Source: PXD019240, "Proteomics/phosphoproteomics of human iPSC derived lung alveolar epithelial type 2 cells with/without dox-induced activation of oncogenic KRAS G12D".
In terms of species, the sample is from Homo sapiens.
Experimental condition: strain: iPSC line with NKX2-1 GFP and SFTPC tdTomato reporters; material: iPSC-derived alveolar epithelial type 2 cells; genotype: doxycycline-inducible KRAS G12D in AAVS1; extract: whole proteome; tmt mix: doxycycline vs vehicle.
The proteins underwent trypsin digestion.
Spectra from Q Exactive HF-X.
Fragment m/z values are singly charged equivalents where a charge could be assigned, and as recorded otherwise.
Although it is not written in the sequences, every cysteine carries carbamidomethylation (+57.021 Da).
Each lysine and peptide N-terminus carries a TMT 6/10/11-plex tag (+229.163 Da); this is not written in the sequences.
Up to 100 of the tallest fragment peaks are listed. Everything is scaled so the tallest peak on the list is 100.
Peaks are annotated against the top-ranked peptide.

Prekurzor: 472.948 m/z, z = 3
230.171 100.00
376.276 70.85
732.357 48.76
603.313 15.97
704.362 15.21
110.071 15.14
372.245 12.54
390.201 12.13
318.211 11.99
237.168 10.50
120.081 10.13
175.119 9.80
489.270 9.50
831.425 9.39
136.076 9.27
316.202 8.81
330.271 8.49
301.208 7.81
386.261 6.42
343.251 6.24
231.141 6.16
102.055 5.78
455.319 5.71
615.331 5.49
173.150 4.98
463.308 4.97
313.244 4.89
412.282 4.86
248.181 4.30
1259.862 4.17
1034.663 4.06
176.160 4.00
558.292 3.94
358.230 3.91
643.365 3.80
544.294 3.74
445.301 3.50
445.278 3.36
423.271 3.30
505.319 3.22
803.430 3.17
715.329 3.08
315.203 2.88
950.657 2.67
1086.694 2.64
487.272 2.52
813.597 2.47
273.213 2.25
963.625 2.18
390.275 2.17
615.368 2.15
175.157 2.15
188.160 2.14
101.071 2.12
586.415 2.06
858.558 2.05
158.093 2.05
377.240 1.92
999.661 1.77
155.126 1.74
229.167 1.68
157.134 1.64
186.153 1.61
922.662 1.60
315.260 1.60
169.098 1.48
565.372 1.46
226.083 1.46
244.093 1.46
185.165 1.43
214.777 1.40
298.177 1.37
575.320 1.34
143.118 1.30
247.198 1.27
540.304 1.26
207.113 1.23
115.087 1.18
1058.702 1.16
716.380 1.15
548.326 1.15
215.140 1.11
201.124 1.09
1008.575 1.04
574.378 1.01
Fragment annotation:
m/z 230.17: tag ion
m/z 376.28: y1
m/z 732.36: b4
m/z 603.31: b3
m/z 704.36: a4
m/z 390.20: b1
m/z 237.17: y2++
m/z 489.27: b2
m/z 831.43: b5
m/z 102.06: Imm-E
m/z 455.32: y2-H2O
m/z 505.32: y7-H2O++
m/z 803.43: a5
m/z 715.33: b4-NH3
m/z 586.42: y3
m/z 575.32: a3
Assignment: CVNEVIPK (confidence 99%)
Modified residues: only the fixed ones; Elemental formula: C57[13C]8H111N13[15N]2O17S; Calculated mass: 1415.8212 Da; Explained intensity: 56%; Cleavages seen: 7 of 7; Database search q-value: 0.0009; Taxon: Homo sapiens; Order not fixed by the main ion series: none